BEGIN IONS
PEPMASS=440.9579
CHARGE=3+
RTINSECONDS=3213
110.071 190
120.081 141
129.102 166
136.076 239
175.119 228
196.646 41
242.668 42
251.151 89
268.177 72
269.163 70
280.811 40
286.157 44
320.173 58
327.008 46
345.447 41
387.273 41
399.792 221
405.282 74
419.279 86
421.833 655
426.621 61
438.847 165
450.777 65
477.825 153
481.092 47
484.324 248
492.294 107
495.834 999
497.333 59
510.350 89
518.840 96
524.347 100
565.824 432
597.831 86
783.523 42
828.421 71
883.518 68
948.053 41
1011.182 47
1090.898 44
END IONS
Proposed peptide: KRPRVTVPLVR
How sure: firm
Modifications: none
Calculated monoisotopic mass: 1319.8514 Da
Error: +0.4 ppm
Bond coverage: 6 of 10
Protein: RNA-binding protein Raly (RALY, Q9UKM9)
Species: Homo sapiens
Neutral mass: 1319.852 Da
Residues the ladder does not order: K1-R2, P3-R4, V5-V7
Ion assignments:
175.119 y_1
242.668 y_4 2+
268.177 b_2-NH3
387.273 y_3
419.279 b_7 2+
484.324 y_4
518.840 y_9 2+
524.347 b_9 2+
783.523 y_7

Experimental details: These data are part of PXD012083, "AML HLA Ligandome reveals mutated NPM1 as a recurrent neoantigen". organism=Homo sapiens. Sample details: material: peripheral blood mononuclear cells; clinical group: acute myeloid leukemia; extract: HLA-bound peptides (immunoprecipitation). These are peptides measured without any protease digest. Ions fragmented via HCD.